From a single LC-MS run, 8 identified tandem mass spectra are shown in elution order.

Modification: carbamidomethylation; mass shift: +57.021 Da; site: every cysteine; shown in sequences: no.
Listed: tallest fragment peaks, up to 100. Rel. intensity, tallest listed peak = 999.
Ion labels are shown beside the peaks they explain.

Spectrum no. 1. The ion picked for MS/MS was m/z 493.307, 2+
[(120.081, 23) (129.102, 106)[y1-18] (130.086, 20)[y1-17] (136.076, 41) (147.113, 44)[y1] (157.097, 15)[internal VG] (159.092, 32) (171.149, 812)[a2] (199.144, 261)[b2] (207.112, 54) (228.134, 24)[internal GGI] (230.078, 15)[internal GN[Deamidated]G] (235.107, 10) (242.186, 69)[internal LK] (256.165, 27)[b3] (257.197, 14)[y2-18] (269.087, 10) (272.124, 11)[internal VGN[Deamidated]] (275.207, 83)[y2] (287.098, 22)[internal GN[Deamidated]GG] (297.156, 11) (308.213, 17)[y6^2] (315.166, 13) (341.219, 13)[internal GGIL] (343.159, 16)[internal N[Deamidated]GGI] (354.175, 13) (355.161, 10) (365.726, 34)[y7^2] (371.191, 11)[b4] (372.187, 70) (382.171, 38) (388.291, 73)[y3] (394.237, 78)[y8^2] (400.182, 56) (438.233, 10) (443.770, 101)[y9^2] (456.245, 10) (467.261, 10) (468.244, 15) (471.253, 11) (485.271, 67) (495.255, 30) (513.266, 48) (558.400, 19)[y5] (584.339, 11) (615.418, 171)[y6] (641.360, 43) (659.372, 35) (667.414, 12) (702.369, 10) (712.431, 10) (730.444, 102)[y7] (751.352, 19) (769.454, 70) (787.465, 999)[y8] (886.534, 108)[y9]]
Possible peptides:
- VVGN[Deamidated]GGILKK, probability 99%
Mods: deamidation on N4
Monoisotopic mass: 984.5968 Da

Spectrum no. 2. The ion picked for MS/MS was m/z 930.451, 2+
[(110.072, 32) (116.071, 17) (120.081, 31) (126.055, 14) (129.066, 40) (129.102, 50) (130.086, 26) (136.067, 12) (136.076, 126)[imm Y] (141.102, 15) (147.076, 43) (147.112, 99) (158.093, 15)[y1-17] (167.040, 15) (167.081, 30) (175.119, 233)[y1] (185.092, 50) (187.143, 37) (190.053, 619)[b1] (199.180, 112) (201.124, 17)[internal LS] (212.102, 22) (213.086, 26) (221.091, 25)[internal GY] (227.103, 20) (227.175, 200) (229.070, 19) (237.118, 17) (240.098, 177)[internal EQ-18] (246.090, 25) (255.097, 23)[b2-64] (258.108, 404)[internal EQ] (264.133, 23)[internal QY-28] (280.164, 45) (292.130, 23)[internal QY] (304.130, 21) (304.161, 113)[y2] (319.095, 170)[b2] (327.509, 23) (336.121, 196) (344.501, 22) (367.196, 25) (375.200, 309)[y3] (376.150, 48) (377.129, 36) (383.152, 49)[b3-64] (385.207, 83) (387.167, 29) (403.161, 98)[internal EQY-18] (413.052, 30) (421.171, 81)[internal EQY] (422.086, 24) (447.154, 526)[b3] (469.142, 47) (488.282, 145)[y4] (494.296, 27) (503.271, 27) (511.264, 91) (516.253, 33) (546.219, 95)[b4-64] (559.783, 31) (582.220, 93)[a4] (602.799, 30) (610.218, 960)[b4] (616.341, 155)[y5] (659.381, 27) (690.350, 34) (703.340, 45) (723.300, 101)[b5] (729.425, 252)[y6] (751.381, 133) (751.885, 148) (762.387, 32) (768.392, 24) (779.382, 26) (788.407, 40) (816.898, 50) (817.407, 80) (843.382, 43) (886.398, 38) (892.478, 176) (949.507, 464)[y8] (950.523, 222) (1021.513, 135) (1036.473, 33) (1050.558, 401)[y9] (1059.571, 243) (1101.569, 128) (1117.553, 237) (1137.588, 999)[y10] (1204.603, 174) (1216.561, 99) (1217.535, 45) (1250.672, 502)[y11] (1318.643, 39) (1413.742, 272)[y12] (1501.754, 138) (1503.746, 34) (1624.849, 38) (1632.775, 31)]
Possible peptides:
- [Acetyl]-M[Oxidation]EQYLSTGYLQIAER, probability 99%
Mods: acetylation on the N-terminus and oxidation on M1
Monoisotopic mass: 1858.8771 Da

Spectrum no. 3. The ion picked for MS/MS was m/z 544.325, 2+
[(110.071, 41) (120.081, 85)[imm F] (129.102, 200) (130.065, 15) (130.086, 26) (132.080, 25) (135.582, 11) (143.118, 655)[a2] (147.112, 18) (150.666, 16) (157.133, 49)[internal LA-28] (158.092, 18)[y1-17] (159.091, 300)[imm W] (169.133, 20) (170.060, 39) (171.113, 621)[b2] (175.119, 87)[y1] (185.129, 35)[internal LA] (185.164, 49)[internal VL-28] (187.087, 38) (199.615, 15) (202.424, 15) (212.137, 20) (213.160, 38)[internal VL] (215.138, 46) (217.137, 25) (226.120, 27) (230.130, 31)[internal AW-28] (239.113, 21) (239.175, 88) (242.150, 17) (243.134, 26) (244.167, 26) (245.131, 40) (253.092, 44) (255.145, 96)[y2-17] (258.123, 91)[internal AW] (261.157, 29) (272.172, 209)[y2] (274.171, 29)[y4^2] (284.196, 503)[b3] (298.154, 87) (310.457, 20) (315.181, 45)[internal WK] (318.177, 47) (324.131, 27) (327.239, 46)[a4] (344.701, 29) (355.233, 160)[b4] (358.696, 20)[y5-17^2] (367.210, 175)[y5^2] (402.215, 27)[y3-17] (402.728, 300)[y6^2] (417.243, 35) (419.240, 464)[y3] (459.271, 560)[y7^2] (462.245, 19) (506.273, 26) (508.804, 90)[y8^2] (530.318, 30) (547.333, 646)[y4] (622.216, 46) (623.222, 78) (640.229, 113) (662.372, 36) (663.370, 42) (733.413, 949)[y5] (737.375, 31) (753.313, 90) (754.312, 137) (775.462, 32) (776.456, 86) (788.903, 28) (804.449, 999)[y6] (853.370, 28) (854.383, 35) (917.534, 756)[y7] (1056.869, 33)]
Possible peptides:
- AVLAWKFPR, probability 99%
Mods: none
Monoisotopic mass: 1086.6338 Da

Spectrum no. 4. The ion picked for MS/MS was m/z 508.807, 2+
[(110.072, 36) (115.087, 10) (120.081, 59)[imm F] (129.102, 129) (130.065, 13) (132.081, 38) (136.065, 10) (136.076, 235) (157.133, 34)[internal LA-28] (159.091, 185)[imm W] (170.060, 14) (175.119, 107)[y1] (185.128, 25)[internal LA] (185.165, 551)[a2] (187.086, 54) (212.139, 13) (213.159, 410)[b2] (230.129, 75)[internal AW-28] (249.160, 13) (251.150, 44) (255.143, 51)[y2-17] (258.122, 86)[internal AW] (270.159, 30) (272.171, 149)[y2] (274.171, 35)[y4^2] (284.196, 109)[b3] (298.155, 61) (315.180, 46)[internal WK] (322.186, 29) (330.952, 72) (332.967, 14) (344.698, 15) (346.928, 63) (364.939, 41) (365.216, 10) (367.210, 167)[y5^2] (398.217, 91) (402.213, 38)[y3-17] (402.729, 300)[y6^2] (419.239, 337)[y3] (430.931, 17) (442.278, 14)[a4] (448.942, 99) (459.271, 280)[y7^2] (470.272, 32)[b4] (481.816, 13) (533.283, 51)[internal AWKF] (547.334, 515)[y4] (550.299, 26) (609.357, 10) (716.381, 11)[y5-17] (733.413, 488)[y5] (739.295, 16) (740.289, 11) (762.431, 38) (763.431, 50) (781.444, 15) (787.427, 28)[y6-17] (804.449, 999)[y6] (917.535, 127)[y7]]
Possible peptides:
- VLAWKFPR, probability 99%
Mods: none
Monoisotopic mass: 1015.5967 Da

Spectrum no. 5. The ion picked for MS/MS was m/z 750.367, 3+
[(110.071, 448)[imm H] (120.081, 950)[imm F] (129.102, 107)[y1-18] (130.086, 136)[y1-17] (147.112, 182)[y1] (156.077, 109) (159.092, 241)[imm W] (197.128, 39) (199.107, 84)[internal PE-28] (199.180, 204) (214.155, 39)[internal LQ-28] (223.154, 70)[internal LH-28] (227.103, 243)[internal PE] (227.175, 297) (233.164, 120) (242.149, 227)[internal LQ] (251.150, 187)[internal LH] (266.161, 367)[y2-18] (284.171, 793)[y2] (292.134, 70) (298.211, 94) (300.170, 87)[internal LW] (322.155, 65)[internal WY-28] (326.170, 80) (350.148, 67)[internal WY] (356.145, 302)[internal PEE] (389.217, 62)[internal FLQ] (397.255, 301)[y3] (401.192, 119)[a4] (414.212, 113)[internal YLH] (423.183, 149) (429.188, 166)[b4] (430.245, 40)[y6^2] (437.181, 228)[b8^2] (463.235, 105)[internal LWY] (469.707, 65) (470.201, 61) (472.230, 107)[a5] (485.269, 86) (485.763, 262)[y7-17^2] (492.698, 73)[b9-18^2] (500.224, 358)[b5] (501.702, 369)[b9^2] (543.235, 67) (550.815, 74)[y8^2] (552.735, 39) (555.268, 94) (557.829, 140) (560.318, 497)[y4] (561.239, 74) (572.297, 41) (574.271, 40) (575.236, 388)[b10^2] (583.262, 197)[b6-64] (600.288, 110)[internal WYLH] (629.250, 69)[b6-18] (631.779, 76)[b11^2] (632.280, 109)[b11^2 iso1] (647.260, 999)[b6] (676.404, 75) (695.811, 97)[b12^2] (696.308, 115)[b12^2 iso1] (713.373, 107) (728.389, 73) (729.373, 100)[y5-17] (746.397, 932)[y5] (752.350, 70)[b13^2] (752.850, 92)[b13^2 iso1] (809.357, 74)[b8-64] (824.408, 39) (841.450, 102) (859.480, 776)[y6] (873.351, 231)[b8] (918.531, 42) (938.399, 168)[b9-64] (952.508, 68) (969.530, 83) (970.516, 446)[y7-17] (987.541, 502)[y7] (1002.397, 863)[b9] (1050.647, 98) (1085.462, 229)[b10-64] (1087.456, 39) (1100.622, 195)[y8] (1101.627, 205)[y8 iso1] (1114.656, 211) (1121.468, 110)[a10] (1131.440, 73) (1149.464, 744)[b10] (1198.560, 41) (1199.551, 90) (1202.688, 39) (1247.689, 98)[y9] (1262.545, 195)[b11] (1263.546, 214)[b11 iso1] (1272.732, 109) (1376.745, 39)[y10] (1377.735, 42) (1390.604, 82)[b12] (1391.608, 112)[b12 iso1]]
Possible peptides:
- SGFHAM[Oxidation]PEEFLQLWYLHK, probability 99%
Mods: oxidation on M6
Monoisotopic mass: 2248.0775 Da

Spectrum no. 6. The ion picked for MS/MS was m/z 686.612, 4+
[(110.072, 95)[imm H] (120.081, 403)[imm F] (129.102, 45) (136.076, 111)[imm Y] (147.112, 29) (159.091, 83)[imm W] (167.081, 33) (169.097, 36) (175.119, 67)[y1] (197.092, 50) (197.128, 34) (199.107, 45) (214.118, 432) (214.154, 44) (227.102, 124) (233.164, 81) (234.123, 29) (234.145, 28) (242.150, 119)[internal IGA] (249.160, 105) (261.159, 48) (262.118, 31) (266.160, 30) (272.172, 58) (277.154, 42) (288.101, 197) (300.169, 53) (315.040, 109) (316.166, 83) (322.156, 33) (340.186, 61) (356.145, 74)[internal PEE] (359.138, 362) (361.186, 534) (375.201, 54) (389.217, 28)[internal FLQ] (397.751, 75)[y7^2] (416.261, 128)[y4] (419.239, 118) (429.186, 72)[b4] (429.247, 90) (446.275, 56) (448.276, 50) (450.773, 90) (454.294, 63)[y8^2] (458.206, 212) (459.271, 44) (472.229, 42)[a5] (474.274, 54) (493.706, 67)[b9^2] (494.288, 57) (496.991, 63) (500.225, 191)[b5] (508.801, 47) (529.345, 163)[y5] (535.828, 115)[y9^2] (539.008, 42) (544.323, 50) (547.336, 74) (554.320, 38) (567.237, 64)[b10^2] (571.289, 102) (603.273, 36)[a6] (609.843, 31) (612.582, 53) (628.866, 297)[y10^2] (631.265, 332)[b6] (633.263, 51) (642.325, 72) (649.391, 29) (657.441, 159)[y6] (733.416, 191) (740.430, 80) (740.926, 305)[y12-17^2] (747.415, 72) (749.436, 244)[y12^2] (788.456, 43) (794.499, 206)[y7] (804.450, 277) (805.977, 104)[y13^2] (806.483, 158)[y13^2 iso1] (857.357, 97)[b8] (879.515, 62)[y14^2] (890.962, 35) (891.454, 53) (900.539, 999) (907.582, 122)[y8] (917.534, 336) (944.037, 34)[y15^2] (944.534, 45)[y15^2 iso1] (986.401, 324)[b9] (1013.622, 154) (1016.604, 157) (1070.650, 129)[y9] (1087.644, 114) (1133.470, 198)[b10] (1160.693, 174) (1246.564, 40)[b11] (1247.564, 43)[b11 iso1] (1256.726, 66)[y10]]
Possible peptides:
- SGFHAMPEEFLQLWYLHKIGALR, probability 99%
Mods: none
Monoisotopic mass: 2742.4104 Da

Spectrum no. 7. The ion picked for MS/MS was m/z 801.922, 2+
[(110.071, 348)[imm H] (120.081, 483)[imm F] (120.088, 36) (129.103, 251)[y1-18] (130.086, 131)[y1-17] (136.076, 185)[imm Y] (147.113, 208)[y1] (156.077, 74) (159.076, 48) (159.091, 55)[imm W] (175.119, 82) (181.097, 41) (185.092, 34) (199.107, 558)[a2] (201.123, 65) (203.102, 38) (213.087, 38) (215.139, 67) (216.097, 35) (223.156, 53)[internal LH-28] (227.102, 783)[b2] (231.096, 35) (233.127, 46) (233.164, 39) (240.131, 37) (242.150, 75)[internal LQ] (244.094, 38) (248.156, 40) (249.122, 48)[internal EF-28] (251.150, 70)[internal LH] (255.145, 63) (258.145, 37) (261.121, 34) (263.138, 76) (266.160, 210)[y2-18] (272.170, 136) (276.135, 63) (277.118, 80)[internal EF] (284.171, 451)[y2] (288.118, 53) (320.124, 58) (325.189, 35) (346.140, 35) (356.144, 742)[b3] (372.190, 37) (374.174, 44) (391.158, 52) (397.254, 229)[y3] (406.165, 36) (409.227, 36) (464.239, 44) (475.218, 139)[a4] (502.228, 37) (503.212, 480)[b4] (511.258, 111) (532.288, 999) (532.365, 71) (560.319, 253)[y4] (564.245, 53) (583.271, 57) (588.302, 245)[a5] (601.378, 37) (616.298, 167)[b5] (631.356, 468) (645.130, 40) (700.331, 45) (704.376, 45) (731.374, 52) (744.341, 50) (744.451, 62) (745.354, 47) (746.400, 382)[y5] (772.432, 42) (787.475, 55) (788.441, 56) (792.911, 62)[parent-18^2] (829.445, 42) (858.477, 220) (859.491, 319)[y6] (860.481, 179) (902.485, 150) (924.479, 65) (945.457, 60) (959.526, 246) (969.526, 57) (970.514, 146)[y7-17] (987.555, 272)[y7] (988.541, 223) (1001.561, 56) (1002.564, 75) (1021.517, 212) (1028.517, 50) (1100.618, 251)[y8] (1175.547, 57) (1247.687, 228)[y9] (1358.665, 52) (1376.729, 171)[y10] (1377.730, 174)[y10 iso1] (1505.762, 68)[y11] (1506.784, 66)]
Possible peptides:
- PEEFLQLWYLHK, probability 99%
Mods: none
Monoisotopic mass: 1601.8242 Da

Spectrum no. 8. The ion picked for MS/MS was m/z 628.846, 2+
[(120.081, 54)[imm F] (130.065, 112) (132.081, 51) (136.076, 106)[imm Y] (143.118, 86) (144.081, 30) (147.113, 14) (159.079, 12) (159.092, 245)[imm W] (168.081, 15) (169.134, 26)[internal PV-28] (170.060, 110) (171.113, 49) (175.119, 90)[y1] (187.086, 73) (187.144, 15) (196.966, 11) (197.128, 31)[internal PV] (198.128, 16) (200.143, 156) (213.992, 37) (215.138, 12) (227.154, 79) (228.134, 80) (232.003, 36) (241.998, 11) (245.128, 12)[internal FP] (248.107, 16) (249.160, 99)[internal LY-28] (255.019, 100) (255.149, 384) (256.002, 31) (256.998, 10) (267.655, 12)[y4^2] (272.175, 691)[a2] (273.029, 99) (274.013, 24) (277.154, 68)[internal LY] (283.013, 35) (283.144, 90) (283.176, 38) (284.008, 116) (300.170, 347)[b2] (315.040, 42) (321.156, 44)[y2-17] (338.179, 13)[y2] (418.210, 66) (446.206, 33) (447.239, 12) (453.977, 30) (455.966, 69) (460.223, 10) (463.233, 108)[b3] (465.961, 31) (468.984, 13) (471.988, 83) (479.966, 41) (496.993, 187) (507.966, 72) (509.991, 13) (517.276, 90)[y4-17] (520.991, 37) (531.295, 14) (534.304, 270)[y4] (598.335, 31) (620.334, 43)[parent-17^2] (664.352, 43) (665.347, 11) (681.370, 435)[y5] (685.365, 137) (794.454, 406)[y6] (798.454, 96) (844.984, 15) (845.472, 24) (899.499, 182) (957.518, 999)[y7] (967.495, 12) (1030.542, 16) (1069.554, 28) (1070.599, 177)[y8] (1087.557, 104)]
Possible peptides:
- WLYIFPVYR, probability 99%
Mods: none
Monoisotopic mass: 1255.6754 Da

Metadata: The sample derives from Homo sapiens. Peptides were fragmented with HCD.